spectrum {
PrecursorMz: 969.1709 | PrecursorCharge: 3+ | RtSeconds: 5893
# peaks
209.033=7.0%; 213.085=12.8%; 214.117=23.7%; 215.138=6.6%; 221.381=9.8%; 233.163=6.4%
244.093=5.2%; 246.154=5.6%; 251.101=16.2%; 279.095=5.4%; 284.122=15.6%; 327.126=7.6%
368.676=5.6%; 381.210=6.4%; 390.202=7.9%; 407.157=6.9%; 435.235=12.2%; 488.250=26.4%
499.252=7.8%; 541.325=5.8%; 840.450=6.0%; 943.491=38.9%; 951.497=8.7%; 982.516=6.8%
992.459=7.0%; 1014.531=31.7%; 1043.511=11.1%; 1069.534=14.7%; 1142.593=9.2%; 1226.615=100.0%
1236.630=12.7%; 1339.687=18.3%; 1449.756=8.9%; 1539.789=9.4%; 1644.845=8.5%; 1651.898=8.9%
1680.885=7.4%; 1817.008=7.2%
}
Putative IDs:
1. NVADVMRPVSPSLTVLPDAPVIQAMER, probability 90%
Modified residues: none; Elemental formula: C126H213N35O39S2; Precursor mass error: -10.1 ppm; Source protein: Zinc metalloprotease (NITMOv2_0527, A0A0K2G7N7); Organism: Nitrospira moscoviensis
Peak annotations: 943.491 = y8; 1014.531 = y9 +A; 1226.615 = y11 +PD; 1339.687 = y12 +L; 1539.789 = y14 +TV; 214.117 = b2 +NV; 499.252 = b5 +ADV; 982.516 = b9; 1069.534 = b10 +S; 840.450 = b16 2+; 1449.756 = b14-H2O; 213.085 = int PD; 215.138 = int LT; 284.122 = int PDA; 381.210 = int PVSP

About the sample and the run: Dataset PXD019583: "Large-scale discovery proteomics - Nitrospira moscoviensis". Sample source (organism): Nitrospira moscoviensis. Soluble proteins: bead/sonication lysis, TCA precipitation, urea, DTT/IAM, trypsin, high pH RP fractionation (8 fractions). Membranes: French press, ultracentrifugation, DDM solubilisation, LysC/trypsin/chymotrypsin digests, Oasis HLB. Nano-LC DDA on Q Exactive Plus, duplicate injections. The proteins were cleaved with trypsin.